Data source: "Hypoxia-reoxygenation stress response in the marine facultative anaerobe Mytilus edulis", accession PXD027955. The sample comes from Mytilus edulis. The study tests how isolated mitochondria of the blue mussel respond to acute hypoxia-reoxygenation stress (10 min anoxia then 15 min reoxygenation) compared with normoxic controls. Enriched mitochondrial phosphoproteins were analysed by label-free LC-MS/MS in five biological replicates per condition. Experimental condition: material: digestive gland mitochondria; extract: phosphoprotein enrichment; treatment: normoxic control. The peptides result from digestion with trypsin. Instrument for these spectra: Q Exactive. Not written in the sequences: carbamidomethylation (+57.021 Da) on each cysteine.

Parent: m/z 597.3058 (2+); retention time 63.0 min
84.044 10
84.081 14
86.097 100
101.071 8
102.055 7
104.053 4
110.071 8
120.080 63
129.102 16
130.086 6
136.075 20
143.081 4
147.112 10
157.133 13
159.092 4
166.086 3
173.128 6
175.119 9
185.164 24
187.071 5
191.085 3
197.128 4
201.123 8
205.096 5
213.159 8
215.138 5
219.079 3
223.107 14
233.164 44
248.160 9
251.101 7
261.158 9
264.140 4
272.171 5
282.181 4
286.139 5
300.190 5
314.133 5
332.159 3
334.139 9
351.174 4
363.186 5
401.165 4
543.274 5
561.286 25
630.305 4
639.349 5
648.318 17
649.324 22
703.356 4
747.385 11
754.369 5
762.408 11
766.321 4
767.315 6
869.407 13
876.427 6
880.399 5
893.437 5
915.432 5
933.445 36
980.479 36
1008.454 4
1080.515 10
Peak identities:
L/I immonium 86.097
F immonium 120.080
a2+ 233.164
y9+ 933.445
y5+ 561.286
y6+ 648.318
y1-H2O+ 129.102
K-NH3 immonium 84.081
y7+ 747.385
y10+ 1080.515
y1+ 147.112
E-H2O immonium 84.044
int. FGE 334.139
b2+ 261.158
y2+ 248.160
E immonium 102.055
y8+ 876.427
y1-NH3+ 130.086
y3+ 363.186
int. FG 205.096
y5-H2O+ 543.274
int. GE 187.071
int. GEV 286.139
int. PTD 314.133
y9-H2O+ 915.432
int. SPTD 401.165
y6-H2O+ 630.305
Ranked matches: {"IFGEVSPTDTK": 0.99}
Molecular formula: C53H84N12O19; Theoretical neutral mass: 1192.5976 Da; Mass error: -0.4 ppm; Bond coverage: 9 of 10; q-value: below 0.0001; Protein match: Small ribosomal subunit protein mS33 (MEDL_52401, A0A8S3UCA5); Position in protein: 89-99; Precursor neutral mass: 1192.597 Da